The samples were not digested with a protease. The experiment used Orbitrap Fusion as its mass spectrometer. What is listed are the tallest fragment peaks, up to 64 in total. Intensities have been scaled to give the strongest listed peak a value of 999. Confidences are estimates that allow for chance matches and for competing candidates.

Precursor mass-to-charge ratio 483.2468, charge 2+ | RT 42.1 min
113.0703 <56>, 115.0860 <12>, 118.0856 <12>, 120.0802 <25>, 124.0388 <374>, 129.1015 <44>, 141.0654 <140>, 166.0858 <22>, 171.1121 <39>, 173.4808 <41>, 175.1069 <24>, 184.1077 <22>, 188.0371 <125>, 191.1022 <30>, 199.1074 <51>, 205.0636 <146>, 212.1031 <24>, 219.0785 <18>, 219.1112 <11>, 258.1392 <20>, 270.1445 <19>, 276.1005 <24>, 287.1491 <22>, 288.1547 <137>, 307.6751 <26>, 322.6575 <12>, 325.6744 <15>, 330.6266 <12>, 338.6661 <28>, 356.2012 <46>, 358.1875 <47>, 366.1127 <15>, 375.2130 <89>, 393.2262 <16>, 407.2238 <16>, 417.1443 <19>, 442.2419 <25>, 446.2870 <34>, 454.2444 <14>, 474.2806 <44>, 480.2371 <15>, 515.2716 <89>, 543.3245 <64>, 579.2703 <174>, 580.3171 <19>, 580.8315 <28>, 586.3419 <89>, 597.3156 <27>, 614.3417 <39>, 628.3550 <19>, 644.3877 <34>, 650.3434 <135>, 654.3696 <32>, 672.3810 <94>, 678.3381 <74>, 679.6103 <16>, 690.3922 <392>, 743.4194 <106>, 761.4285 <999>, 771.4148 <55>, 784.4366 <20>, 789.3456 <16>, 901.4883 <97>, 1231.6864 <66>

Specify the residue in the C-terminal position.
The residue is alanine (A).

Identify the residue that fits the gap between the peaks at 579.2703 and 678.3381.
The difference is 99.0678, which corresponds to valine (V), residue mass 99.0684.

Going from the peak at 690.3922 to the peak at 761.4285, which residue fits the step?
The difference is 71.0363, which corresponds to alanine (A), residue mass 71.0371.

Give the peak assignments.
y2 (191.1022), y3 (288.1547), y5 (543.3245), y6 (690.3922), y7 (761.4285), b2 (205.0636), b3 (276.1005), b5 (579.2703), b6 (678.3381), y3-H2O (270.1445), y6-H2O (672.3810), y7-H2O (743.4194), b2-CH4SO (141.0654), b3-CH4SO (212.1031), b5-CH4SO (515.2716), b6-CH4SO (614.3417), a6 (650.3434), internal PT-CO (171.1121), internal PT (199.1074), internal M[Oxidation]A (219.0785), internal AF (219.1112), internal AFR (375.2130), internal AFRV (474.2806), imm. F (120.0802)

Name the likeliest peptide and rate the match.
GM[Oxidation]AFRVPTA (high)

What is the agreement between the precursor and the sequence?
Calc. m/z 483.2473, error -1.0 ppm.

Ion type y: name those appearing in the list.
y2, y3, y5, y6 and y7.

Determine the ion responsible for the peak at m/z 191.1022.
At m/z 191.1022: y2, corresponding to the last 2 residues (TA), charge 1+.